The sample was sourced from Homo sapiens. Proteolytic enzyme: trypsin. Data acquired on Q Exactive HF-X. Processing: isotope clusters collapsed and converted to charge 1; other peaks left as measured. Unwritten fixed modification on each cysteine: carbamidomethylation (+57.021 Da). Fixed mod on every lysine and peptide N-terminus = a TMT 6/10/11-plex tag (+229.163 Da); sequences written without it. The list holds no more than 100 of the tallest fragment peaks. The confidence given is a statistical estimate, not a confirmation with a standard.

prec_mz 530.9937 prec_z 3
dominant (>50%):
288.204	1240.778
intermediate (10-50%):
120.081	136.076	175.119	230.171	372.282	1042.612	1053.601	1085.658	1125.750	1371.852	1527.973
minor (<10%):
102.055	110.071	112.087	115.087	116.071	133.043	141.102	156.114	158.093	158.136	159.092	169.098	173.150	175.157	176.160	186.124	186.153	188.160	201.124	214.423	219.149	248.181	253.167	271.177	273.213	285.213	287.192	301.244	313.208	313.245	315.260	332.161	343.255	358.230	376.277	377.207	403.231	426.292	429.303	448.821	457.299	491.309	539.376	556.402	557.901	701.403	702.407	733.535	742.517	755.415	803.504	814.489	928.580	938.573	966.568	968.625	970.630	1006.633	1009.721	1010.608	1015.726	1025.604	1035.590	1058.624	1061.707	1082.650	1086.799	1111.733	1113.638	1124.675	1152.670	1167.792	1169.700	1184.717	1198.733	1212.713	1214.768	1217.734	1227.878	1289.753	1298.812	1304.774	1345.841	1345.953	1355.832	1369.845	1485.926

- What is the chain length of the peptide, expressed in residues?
  It has 9 residues.

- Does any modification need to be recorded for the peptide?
  Yes. What should be reported: oxidation on M1.

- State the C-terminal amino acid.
  Arginine (R)

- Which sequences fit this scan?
  M(+15.99)ILKIDDIR
Reliability: 95%

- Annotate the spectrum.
  112.087 is R-NH3 immonium, 158.093 is y1-NH3, 175.119 is y1, 230.171 is intact tag, 271.177 is y2-NH3, 288.204 is y2, 377.207 is b1, 403.231 is y3, 426.292 is b2-CH4SO, 539.376 is b3-CH4SO, 701.403 is KIDD internal, 1009.721 is b5-CH4SO, 1214.768 is y8

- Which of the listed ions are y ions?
  y1, y2, y3 and y8.

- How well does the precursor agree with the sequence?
  Theoretical m/z 530.9933; mass error +0.8 ppm.